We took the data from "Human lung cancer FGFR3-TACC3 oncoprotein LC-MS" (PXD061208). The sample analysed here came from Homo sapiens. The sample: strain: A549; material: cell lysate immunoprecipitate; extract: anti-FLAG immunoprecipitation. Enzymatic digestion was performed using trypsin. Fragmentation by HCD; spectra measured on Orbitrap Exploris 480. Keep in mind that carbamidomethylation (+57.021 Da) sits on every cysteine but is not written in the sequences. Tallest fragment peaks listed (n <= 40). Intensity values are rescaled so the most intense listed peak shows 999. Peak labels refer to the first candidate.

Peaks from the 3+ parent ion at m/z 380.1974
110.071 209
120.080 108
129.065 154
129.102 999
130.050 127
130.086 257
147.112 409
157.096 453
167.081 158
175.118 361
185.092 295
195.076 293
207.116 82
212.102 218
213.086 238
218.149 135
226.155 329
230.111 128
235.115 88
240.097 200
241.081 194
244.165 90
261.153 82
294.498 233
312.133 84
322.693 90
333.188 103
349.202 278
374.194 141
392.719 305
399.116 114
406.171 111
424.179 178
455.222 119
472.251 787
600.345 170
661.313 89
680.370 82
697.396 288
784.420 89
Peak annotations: 147.112 y1 | 261.153 y2 | 472.251 y4 | 600.345 y5 | 697.396 y6 | 349.202 y6++ | 392.719 y7++ | 294.498 y8+++ | 129.102 y1-H2O | 130.086 y1-NH3 | 455.222 y4-NH3 | 680.370 y6-NH3 | 240.097 b2-H2O | 241.081 b2-NH3 | 424.179 b4-H2O | 230.111 a2 | 374.194 p-H2O+++ | 157.096 internal PS-CO | 167.081 internal PS-H2O | 185.092 internal PS | 212.102 internal PN | 226.155 internal PK
Plausible peptides:
1. QEPSPKPNNK - 99%
Mods: none; Theoretical neutral mass: 1137.5778 Da; Precursor error: -6.5 ppm; Matched intensity: 71%; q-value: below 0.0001; Protein: Cleavage and polyadenylation specificity factor subunit 7 (CPSF7, Q8N684); Species: Homo sapiens; Observed mass: 1137.570 Da; Residues whose order the peaks leave open: Q1-E2, P7-N8